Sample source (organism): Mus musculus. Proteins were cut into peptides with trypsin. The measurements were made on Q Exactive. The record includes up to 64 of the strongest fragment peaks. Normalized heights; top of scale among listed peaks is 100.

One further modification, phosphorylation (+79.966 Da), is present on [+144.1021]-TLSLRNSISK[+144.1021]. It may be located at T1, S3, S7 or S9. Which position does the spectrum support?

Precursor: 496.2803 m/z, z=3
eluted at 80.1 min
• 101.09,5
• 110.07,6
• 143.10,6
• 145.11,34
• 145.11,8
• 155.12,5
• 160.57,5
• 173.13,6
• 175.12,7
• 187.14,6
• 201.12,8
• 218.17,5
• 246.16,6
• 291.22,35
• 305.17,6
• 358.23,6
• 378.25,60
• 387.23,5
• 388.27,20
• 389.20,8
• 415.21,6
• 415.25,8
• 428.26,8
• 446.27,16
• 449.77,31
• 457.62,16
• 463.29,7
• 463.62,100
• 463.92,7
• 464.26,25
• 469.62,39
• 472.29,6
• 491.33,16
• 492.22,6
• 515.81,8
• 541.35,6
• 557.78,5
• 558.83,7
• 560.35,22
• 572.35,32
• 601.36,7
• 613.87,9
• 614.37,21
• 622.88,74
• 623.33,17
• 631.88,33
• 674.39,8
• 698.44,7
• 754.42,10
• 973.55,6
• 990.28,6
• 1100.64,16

Modification site S7, peptide [+144.1021]-TLSLRNS[+79.9663]ISK[+144.1021]. The modification must be on S7, not on S9, to fit y2+ at 378.25 and y3+ at 491.33. b5++ at 358.23, b6++ at 415.25 and b3+ at 446.27 will fit S7 but will not fit S3. With the modification on S7 there is a fit to b1+ at 246.16, b6++ at 415.25 and b3+ at 446.27; with it on T1 there is not.

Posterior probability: 99%
Ion assignments: 463.62 is prec-H3PO4+++; 378.25 is y2+; 291.22 is y1+; 145.11 is cleaved tag; 572.35 is y9-H3PO4++; 449.77 is b7-H3PO4++; 560.35 is y4-H3PO4+; 491.33 is y3+; 446.27 is b3+; 674.39 is y5-H3PO4+; 515.81 is y8-H3PO4++; 428.26 is b3-H2O+; 201.12 is int(LS); 415.25 is b6++; 698.44 is b5-NH3+; 173.13 is int(LS-CO); 541.35 is b4-H2O+; 246.16 is b1+; 472.29 is y7-H3PO4++; 358.23 is b5++; 218.17 is a1+